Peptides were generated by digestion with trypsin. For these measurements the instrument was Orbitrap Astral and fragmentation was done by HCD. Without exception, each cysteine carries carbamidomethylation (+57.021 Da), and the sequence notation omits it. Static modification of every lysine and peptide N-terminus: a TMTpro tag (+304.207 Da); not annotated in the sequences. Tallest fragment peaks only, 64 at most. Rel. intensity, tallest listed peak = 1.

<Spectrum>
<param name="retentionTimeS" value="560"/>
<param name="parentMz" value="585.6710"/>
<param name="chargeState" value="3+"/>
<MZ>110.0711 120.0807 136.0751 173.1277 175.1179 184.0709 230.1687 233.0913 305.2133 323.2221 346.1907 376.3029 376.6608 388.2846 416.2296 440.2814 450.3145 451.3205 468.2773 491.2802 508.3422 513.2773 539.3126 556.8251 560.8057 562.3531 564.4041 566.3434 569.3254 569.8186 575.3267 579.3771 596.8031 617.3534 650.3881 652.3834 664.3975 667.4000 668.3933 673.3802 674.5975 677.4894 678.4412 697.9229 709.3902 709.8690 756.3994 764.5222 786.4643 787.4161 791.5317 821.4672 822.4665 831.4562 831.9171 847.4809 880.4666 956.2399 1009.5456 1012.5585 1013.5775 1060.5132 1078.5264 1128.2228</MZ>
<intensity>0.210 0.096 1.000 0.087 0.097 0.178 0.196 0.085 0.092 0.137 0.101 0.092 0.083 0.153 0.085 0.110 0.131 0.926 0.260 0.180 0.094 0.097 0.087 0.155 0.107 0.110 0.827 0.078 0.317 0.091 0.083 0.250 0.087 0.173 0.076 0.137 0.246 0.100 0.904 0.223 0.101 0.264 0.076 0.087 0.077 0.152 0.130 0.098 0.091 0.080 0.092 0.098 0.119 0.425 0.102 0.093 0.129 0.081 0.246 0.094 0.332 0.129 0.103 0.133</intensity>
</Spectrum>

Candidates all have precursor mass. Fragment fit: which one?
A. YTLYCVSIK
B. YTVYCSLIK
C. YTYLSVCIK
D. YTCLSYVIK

B - YTVYCSLIK. Matched fragment ions of the b and y series: 4 for A, 9 for B, 4 for C and 4 for D.

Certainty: confident, 99%
Ions assigned: 451.3205 is y1, 564.4041 is y2, 677.4894 is y3, 764.5222 is y4, 468.2773 is b1, 569.3254 is b2, 668.3933 is b3, 831.4562 is b4, 1078.5264 is b6, 650.3881 is b3-H2O, 1060.5132 is b6-H2O, 440.2814 is a1, 136.0751 is imm(Y), 305.2133 is whole tag